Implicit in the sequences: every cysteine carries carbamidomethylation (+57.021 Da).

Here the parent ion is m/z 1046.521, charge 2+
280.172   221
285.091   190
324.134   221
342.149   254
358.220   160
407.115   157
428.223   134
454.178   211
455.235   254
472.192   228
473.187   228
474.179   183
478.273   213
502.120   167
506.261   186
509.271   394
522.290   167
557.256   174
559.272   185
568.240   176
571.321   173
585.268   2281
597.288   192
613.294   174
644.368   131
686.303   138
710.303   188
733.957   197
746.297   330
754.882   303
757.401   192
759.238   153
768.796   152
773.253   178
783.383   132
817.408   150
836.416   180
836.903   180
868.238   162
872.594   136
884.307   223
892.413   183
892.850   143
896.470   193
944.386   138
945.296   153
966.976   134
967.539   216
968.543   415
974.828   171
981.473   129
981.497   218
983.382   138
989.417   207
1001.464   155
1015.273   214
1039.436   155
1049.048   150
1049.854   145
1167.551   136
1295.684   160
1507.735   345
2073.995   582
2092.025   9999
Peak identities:
| m/z | ion |
|---|---|
| 571.321 | y5 |
| 757.401 | y6 +W |
| 967.539 | y8 +PL |
| 1295.684 | y11 +AQE |
| 1507.735 | y13 +PD |
| 472.192 | b4 |
| 585.268 | b5 +L |
| 454.178 | b4-H2O |
| 568.240 | b5-NH3 |
| 2092.025 | p |
Candidate sequences:
  MPENLPDAQEPLWDRAPL (0.80)
  none of these (0.20)
Measured neutral mass: 2091.027 Da

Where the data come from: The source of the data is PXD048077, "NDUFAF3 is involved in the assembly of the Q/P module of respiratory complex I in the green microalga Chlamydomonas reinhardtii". The sample was sourced from Chlamydomonas reinhardtii. Sample conditions: material: purified mitochondria; extract: immunoprecipitation eluate. Cleaved with trypsin. The mass spectrometer was Q Exactive.